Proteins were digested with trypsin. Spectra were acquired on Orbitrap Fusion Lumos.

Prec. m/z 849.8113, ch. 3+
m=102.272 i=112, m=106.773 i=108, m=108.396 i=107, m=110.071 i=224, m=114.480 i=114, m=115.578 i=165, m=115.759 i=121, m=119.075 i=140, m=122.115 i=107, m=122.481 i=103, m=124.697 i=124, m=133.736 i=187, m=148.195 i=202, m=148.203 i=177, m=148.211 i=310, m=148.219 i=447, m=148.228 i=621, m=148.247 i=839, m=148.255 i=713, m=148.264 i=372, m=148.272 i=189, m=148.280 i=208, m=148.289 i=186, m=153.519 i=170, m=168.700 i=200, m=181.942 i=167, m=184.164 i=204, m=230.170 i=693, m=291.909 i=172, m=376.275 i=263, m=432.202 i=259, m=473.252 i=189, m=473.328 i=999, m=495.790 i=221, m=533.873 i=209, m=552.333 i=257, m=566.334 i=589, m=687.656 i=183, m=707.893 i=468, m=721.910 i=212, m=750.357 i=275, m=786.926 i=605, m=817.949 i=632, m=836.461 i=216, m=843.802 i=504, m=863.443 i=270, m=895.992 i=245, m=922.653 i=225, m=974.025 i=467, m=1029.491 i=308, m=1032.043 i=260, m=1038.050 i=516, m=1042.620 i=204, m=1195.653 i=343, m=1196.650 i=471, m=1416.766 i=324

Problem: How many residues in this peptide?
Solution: The peptide is 17 residues long.

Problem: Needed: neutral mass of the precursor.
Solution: It is 2546.412 Da, since (m/z − 1.00728) × 3 gives that value.

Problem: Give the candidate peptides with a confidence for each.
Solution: (+229.16)-GVVEC(+57.02)K(+229.16)PGEASVFQQPK(+229.16) (99%)

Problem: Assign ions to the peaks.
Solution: 376.275 [y1]; 473.328 [y2]; 1416.766 [y11]; 1032.043 [y14²⁺]; 566.334 [b6²⁺]; 707.893 [b9²⁺]; 786.926 [b11²⁺]; 836.461 [b12²⁺]; 974.025 [b14²⁺]; 1038.050 [b15²⁺]; 843.802 [p-H2O³⁺]; 230.170 [whole tag]

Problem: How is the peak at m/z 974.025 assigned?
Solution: The ion b14²⁺ accounts for m/z 974.025: the first 14 residues (GVVECKPGEASVFQ), charge 2+.